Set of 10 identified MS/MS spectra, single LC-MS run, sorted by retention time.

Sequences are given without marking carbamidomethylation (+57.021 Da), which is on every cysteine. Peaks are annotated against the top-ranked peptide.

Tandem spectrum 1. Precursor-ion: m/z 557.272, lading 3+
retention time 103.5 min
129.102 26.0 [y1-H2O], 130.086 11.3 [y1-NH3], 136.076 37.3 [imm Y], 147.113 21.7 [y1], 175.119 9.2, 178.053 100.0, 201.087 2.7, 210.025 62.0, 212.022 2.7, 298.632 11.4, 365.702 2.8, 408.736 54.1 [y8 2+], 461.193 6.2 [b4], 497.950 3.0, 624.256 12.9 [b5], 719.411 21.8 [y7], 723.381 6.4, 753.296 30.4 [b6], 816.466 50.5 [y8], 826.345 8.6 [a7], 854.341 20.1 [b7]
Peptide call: SRGCYETPGGTIMLK (prob. 90%)
Modifications: only the fixed ones

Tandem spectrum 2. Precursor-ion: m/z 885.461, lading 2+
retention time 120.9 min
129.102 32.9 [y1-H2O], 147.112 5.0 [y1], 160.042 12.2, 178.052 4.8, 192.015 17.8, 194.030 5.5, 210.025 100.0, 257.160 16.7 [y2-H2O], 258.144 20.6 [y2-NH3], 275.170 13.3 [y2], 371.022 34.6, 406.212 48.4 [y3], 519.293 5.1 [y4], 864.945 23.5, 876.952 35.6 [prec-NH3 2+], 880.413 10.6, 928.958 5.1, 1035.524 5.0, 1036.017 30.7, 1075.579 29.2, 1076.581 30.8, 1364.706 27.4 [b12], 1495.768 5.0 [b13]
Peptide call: KGMVNNKFNAFIMQK (prob. 90%)
Modifications: none

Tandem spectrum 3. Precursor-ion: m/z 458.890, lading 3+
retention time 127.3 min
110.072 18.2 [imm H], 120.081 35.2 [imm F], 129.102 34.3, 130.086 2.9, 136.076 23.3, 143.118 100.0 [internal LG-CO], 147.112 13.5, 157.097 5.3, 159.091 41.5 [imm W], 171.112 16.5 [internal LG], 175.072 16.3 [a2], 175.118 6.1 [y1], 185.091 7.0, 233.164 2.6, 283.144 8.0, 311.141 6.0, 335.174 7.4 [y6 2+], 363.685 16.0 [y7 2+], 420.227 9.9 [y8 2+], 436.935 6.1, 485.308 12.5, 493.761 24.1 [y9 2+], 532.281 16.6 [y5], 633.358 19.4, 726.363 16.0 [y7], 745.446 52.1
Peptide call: DSWFLGHATGQR (prob. 99%)
Modifications: none

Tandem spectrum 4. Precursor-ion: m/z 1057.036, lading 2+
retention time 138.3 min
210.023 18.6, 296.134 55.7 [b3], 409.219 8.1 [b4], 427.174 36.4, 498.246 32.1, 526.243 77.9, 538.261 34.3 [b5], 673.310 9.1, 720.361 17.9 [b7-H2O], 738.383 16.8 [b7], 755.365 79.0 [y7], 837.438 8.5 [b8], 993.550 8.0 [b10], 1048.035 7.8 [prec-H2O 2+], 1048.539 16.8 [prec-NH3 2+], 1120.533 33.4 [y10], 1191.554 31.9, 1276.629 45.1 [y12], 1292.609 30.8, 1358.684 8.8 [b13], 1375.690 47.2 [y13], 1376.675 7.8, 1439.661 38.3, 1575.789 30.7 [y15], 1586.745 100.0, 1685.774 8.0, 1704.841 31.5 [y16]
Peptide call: GTHLETVVGVHVEPFGGYSK (prob. 90%)
Modifications: none

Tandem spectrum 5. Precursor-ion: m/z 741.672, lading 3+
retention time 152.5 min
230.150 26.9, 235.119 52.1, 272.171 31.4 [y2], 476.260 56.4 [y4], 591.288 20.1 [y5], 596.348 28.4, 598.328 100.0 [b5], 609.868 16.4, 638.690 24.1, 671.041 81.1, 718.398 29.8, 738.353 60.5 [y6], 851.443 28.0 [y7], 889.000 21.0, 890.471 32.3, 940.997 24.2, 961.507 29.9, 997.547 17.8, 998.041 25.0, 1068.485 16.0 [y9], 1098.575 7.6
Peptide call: ERIAQPDCANGCLFDGFPR (prob. 90%)
Modifications: only the fixed ones

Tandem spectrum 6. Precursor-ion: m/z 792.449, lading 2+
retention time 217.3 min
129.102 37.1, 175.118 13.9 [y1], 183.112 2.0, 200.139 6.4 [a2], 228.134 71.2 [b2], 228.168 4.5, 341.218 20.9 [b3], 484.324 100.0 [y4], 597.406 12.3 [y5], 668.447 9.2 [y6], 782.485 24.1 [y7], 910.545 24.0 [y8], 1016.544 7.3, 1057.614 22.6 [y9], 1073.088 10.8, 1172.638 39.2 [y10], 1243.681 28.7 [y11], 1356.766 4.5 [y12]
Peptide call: LNLADFQNAIPVIR (prob. 99%)
Modifications: none

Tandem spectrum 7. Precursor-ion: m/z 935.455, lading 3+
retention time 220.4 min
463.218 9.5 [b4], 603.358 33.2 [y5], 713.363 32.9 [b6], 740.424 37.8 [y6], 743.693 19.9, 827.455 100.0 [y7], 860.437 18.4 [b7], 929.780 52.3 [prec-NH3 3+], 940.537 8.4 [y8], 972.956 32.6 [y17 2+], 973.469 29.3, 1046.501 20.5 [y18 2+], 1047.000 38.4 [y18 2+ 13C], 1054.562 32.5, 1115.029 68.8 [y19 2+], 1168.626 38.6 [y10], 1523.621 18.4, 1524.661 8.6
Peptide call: VSEFIHFACTSEDINNLSHALMLR (prob. 90%)
Modifications: only the fixed ones

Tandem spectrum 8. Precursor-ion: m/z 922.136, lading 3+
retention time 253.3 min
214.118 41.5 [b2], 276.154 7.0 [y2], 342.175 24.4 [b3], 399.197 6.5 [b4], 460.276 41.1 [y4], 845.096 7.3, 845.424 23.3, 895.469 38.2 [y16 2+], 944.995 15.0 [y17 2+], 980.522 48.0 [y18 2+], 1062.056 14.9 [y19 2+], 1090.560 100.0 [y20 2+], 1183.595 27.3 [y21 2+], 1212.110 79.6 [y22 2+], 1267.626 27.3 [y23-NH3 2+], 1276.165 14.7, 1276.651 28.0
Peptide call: NVQGWGYAVFGEVIEGREVVDAIEK (prob. 90%)
Modifications: none

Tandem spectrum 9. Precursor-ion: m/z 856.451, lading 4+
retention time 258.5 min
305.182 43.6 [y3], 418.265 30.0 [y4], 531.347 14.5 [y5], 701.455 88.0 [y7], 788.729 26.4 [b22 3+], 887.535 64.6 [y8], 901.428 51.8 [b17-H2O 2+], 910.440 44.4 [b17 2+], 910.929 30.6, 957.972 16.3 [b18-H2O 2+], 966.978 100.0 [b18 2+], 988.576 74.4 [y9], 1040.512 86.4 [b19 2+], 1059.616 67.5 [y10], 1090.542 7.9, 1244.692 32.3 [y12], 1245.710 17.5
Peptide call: DKISTGNWQPHLGNSPSLFVNAATWGLLLTGK (prob. 90%)
Modifications: none

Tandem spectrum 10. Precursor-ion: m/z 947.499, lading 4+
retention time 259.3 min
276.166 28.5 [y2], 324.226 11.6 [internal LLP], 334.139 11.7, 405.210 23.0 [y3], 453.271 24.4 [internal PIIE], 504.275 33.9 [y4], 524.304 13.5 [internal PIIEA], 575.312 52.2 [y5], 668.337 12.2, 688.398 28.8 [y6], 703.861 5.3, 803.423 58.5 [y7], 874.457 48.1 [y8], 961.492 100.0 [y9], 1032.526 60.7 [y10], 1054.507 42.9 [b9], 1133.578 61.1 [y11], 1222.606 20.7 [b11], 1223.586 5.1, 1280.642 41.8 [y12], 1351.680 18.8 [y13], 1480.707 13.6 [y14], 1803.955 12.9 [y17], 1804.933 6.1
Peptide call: IIYTFTDEAPALATYSLLPIIEAFTASADIAVETR (prob. 90%)
Modifications: none

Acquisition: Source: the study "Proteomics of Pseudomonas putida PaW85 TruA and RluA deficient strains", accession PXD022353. The sample was taken from Pseudomonas putida KT2440. Sample details: strain: PaW85 (KT2440 isogenic); material: whole cells; genotype: rluA deletion; medium: M9 glucose + casamino acids; time: mid-log phase. The enzyme used for digestion was trypsin. The instrument used was LTQ Orbitrap XL.